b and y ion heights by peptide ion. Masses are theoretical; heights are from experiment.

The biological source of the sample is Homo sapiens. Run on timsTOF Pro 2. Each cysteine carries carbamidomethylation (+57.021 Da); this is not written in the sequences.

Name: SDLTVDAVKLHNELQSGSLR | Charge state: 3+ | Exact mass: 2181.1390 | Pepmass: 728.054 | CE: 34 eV
Ion m/z	I	assignment
316.150	44	b3
417.198	47	b4
519.289	31	y5
570.791	38	y10^2
590.322	31	b11^2
627.333	69	y11^2
631.293	34	b6
647.344	31	b12^2
647.347	66	y6
691.381	62	y12^2
702.330	34	b7
711.865	58	b13^2
740.915	87	y13^2
760.431	71	y7
776.434	35	y14^2
801.399	51	b8
832.436	40	b15^2
833.947	96	y15^2
883.481	100	y16^2
889.474	27	y8
904.463	30	b17^2
934.005	97	y17^2
947.979	48	b18^2
990.547	62	y18^2
1003.517	78	y9
1004.521	30	b19^2
1042.578	26	b10
1140.576	64	y10
1253.660	35	y11

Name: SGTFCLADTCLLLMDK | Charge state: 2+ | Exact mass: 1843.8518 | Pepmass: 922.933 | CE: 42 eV
Ion m/z	I	assignment
246.108	19	b3
262.140	37	y2
393.177	32	b4
393.180	77	y3
506.264	78	y4
553.208	8	b5
619.348	30	y5
666.292	18	b6
732.432	32	y6
737.329	31	b7
852.356	7	b8
892.463	40	y7
993.511	38	y8
1108.538	38	y9
1113.434	32	b10
1179.575	100	y10
1226.518	26	b11
1292.659	55	y11
1339.602	8	b12
1452.686	43	b13
1452.690	15	y12
1599.758	7	y13

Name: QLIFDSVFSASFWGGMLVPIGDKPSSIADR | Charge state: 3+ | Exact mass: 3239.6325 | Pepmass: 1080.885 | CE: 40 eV
Ion m/z	I	assignment
355.234	27	b3
628.336	100	y12^2
677.870	30	y13^2
803.430	24	b7
949.993	28	y18^2
1067.043	59	y20^2
1102.562	11	y21^2
1146.078	25	y22^2
1219.612	31	y23^2
1255.664	11	y12
1312.662	24	y25^2
1342.668	25	b12
1370.176	33	y26^2
1443.710	13	y27^2

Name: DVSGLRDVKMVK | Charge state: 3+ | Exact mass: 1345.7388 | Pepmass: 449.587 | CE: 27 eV
Ion m/z	I	assignment
246.181	17	y2
377.222	23	y3
485.769	28	b9^2
494.802	66	y8^2
505.317	53	y4
523.313	30	y9^2
551.290	33	b10^2
566.829	100	y10^2
604.385	55	y5
616.363	25	y11^2
628.341	53	b6
719.412	9	y6
743.368	9	b7

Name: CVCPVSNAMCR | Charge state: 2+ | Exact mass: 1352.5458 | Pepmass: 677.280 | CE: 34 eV
Ion m/z	I	assignment
260.106	42	b2
420.137	44	b3
466.190	22	y3
537.227	14	y4
616.258	14	b5
651.270	15	y5
738.302	28	y6
837.371	15	y7
934.423	100	y8
1094.454	32	y9
1193.522	24	y10

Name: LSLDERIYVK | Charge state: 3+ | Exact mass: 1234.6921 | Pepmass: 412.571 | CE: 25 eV
Ion m/z	I	assignment
404.240	89	y6^2
409.245	70	y3
518.295	83	y8^2
561.811	94	y9^2
714.378	100	b6
807.472	38	y6
922.499	62	y7
990.525	19	b8

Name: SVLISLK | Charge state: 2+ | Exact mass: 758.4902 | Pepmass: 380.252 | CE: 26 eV
Ion m/z	I	assignment
260.197	23	y2
300.192	34	b3
347.229	74	y3
413.276	15	b4
460.313	53	y4
573.397	100	y5
672.465	16	y6

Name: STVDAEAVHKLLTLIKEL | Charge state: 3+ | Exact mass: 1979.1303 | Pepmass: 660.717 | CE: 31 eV
Ion m/z	I	assignment
389.239	68	y3
403.182	77	b4
502.324	89	y4
576.306	86	b11^2
604.392	75	y10^2
632.848	42	b12^2
674.299	18	b7
689.445	44	y12^2
716.455	46	y6
753.966	42	y13^2
829.539	18	y7
846.998	77	y15^2
896.533	82	y16^2
942.623	75	y8
1038.521	100	b10
1070.718	40	y9
1207.777	18	y10

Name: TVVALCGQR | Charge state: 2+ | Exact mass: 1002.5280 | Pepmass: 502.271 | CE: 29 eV
Ion m/z	I	assignment
201.123	30	b2
300.192	30	b3
360.199	19	y3
371.229	16	b4
484.313	15	b5
520.230	58	y4
633.314	51	y5
704.351	50	y6
803.419	100	y7

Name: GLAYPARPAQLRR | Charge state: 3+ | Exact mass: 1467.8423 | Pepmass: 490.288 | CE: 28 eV
Ion m/z	I	assignment
242.150	7	b3
405.213	18	b4
444.304	5	y3
448.780	51	y7^2
532.825	100	y9^2
614.357	39	y10^2
649.876	40	y11^2
706.418	23	y12^2
740.453	19	y6
897.494	10	b9

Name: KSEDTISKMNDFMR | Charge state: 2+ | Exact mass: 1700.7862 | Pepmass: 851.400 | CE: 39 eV
Ion m/z	I	assignment
345.177	38	b3
453.228	65	y3
460.204	78	b4
561.251	40	b5
568.255	38	y4
674.336	35	b6
682.298	88	y5
761.368	85	b7
813.338	16	y6
889.463	15	b8
941.433	32	y7
1028.465	100	y8
1141.549	29	y9
1242.597	69	y10
1249.573	87	b11
1357.624	50	y11